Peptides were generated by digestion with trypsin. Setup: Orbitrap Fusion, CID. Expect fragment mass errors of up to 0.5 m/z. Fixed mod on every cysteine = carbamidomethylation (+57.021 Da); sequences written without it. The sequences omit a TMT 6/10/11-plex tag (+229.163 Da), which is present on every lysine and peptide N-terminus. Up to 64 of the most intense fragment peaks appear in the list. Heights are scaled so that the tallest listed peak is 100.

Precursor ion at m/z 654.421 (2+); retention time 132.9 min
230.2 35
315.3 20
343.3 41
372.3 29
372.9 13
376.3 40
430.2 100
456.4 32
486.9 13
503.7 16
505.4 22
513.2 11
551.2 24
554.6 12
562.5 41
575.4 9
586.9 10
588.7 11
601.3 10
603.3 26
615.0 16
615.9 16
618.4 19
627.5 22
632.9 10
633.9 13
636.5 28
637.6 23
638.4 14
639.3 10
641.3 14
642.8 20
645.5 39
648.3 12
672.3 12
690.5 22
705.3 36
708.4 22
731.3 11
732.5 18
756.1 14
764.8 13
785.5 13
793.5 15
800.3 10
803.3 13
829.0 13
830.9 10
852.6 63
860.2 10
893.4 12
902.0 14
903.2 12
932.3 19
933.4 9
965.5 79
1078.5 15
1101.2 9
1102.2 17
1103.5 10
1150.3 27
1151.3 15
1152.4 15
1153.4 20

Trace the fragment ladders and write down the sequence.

For precursor m/z 654.421 and charge 2+: neutral mass 1306.827 Da.

Beginning at water plus a proton (19.018), read the y ions from the C-terminus:
y1 376.3: +357.3 = K(+229.16)
y2 505.4: +129.1 = E
y3 618.4: +113.0 = L/I
y4 705.3: +86.9 = S
y5 852.6: +147.3 = F
y6 965.5: +112.9 = L/I
Step from the final y ion to the whole peptide (MH+): 342.3 = L/I with the terminal +229.16

b ladder, starting at 1.007 for a proton, read from the N-terminus:
b1 343.3: +342.3 = L/I with the terminal +229.16
b2 456.4: +113.1 = L/I
b3 603.3: +146.9 = F
b4 690.5: +87.2 = S
Gap between the last b ion and the whole peptide (MH+, less water): 599.3 = an unassigned stretch

The match is the peptide IIFSLEK. Its calculated mass is 1306.827 Da. These steps cannot tell L from I.

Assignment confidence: 99%
Annotation: a1 at 315.3, b1 at 343.3, y1 at 376.3, b2 at 456.4, y2 at 505.4, a3 at 575.4, y3-NH3 at 601.3, b3 at 603.3, y3 at 618.4, precursor-H2O++ at 645.5, b4 at 690.5, y4 at 705.3, b5-H2O at 785.5, y5 at 852.6, y6 at 965.5